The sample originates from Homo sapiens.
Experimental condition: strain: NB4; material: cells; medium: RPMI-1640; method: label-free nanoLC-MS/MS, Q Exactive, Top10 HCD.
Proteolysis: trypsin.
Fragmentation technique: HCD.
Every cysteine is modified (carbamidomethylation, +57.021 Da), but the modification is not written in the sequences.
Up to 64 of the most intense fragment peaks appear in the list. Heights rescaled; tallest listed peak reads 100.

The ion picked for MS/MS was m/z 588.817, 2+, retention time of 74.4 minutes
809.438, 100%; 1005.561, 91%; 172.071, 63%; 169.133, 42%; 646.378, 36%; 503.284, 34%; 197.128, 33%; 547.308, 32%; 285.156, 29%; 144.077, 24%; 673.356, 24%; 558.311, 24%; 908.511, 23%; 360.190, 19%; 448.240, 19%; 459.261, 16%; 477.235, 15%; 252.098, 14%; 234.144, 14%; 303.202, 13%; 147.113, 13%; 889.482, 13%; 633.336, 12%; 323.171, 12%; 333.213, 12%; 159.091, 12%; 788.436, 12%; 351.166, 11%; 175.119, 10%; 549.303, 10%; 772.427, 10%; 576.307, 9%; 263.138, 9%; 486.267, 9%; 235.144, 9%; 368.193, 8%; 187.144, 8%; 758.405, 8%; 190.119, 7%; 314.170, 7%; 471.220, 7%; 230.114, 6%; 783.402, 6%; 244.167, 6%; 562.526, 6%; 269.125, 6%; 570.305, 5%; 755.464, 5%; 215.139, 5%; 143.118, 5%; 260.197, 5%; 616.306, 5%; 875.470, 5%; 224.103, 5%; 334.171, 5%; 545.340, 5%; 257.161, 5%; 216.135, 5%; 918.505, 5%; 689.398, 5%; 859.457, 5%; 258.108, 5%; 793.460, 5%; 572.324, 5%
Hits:
1) [Carbamyl]-QPVYVVDVSK (confidence 0.99)
Source protein: NADH dehydrogenase [ubiquinone] 1 alpha subcomplex subunit 9, mitochondrial (NDUFA9, Q16795); Species: Homo sapiens; Neutral mass: 1175.619 Da
Ions assigned: 144.077 is a1, 147.113 is y1, 169.133 is PV-CO internal, 172.071 is b1, 197.128 is PV internal, 216.135 is y2-H2O, 234.144 is y2, 235.144 is VY-CO internal, 252.098 is b2-NH3, 263.138 is VY internal, 269.125 is b2, 314.170 is VVD internal, 333.213 is y3, 351.166 is b3-NH3, 360.190 is PVY internal, 368.193 is b3, 448.240 is y4, 459.261 is PVYV internal, 477.235 is YVVD internal, 503.284 is y9++, 547.308 is y5, 646.378 is y6, 673.356 is PVYVVD internal, 809.438 is y7, 908.511 is y8, 1005.561 is y9